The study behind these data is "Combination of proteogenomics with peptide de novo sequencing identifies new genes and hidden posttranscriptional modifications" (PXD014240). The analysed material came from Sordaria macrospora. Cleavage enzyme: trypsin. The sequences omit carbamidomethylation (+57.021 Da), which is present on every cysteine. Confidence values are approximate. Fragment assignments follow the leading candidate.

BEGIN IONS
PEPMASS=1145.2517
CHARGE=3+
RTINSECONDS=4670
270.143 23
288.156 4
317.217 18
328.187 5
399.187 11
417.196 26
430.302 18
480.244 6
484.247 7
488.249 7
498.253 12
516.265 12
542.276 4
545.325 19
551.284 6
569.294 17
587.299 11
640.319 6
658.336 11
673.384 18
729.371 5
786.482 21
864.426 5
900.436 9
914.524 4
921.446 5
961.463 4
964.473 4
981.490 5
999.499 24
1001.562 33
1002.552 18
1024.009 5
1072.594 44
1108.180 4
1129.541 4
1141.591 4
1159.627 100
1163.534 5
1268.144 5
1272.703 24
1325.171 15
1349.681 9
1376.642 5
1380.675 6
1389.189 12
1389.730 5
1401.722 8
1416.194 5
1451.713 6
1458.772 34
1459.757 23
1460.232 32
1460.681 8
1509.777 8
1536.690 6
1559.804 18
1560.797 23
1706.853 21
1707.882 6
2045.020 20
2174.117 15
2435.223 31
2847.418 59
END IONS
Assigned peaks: y3+ +GIK (317.217), y4+ +L (430.302), y5+ +D (545.325), y6+ +Q (673.384), y7+ +L (786.482), y8+ +Q (914.524), y9+ +S (1001.562), y10+ +A (1072.594), y11+ +S (1159.627), y12+ +I (1272.703), y13+ +E (1401.722), y14+ +G (1458.772), y15+ +T (1559.804), y16+ +F (1706.853), y21+ (2174.117), y23+ +FN (2435.223), y27+ (2847.418), y28++ +A (1459.757), b3+ +STV (288.156), b4+ +E (417.196), b5+ +V (516.265), b6+ +A (587.299), b7+ +A (658.336), b9+ +QN (900.436), b10+ +V (999.499), b17++ (864.426), y6-H2O++ (328.187), b3-H2O+ (270.143), b4-H2O+ (399.187), b5-H2O+ (498.253), b6-H2O+ (569.294), b7-H2O+ (640.319), b10-H2O+ (981.490), b11-NH3+ (1129.541), y15+ isotope (1560.797)
Assignment: STVEVAAQNVFNKPNGAFTGEISASQLQDLGIK
Confidence in the match: fairly confident
PTMs: none
Chemical formula: C150H241N41O51
Monoisotopic mass: 3432.7525 Da
Intensity explained: 76%
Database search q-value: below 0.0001
Protein: Triosephosphate isomerase (SMACR_02004, A0A8S8ZJU5)
Residues: 57-89
Taxon: Sordaria macrospora
Observed mass: 3432.733 Da
Order taken from the database: S1-V3, Q8-N9, F11-N12, K13-A17, G31-K33